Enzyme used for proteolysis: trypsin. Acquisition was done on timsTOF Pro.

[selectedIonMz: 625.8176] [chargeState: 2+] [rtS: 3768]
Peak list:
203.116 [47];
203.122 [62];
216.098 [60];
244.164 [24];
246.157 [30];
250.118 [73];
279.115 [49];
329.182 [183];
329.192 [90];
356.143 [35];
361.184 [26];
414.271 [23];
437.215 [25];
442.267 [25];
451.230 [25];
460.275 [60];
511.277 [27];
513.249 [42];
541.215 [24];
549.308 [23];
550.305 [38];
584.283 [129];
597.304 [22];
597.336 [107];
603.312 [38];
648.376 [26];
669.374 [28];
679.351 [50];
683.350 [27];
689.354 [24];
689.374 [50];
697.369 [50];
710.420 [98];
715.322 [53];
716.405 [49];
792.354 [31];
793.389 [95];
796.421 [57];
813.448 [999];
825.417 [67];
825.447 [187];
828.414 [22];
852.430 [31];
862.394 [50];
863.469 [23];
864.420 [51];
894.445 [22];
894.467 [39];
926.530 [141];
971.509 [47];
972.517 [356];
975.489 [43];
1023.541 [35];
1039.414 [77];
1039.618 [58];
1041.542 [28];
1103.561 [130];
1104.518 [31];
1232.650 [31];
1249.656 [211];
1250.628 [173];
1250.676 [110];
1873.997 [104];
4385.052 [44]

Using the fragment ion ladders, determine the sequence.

Precursor: m/z 625.8176; charge: 2+; neutral mass: 1249.621 Da.

y series, read from the C-terminus, starting from water plus a proton (19.018):
y ion 460.275: +441.257 = a gap of unknown composition
y ion 597.336: +137.061 = H
y ion 710.420: +113.084 = L/I
y ion 825.447: +115.027 = D
y ion 972.517: +147.070 = F
y ion 1103.561: +131.044 = M
MH+ minus the last y ion: 147.07 = F

Reading the b ions from the N-terminus, with a proton (1.007) as the start:
b2 279.115: +278.108 = a mass that would fit D + Y, or F + M
b4 541.215: +262.100 = a mass that would fit D + F, or M + M
b ion 862.394: +321.179 = a gap of unknown composition
b ion 1104.518: +242.124 = a mass that would fit E + L/I, or K + N
MH+ minus water minus the last b ion: 128.10 = K

Across the two ladders, b 862.394 to the complement of y 460.275: 71.03 = A

These steps get as far as FMFDLHA[242.124]K, leaving the gaps open. Leu and Ile weigh the same, so both are written L.

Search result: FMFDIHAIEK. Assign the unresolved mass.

242.124 Da is IE, whose residues add up to 242.127.
Total: 1249.617 Da calculated, 1249.621 Da from the precursor.

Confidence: 99%
Labelled peaks: y8 at 972.517, y7 at 825.447, parent at 1250.628, y9 at 1103.561, y5 at 597.336, y6 at 710.420, y4 at 460.275, b7 at 862.394, b2 at 279.115, internal FDIH at 513.249, b9 at 1104.518, internal DIHA at 437.215, internal HAIE at 451.230, y4-18 at 442.267, b4 at 541.215